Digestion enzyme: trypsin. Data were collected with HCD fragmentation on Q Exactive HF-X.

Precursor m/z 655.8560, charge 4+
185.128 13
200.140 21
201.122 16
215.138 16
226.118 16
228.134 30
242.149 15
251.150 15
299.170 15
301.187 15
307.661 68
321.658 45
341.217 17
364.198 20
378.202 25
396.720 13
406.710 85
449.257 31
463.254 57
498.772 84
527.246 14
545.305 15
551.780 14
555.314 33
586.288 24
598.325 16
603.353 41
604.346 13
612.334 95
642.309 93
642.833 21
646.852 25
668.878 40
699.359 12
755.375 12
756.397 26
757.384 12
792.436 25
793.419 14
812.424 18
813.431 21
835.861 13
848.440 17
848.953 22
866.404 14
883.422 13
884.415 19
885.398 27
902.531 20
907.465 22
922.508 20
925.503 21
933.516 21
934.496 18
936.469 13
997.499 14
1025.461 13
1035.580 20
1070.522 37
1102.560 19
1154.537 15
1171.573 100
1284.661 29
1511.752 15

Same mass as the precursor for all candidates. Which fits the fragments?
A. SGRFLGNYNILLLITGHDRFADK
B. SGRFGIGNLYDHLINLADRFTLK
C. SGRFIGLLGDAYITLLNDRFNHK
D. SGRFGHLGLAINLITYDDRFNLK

Best fit: D

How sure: secure
Ions assigned: 1171.573 y9, 612.334 b12^2, 642.309 b6, 406.710 b8^2, 498.772 b10^2, 463.254 b9^2, 321.658 b6^2, 668.878 b13^2, 1070.522 y8, 555.314 b11^2, 228.134 int IN, 1284.661 y10, 756.397 y12^2, 792.436 y6, 378.202 b7^2, 586.288 y9^2, 907.465 y7, 848.953 b16-NH3^2, 925.503 b9, 933.516 y16^2, 200.140 int IN-CO, 642.833 y10^2, 812.424 b8, 341.217 int INL, 215.138 int IT, 299.170 int AIN, 1154.537 y9-NH3, 242.149 int GLA, 251.150 int HL, 527.246 y8-NH3^2, 396.720 y6^2, 185.128 int LA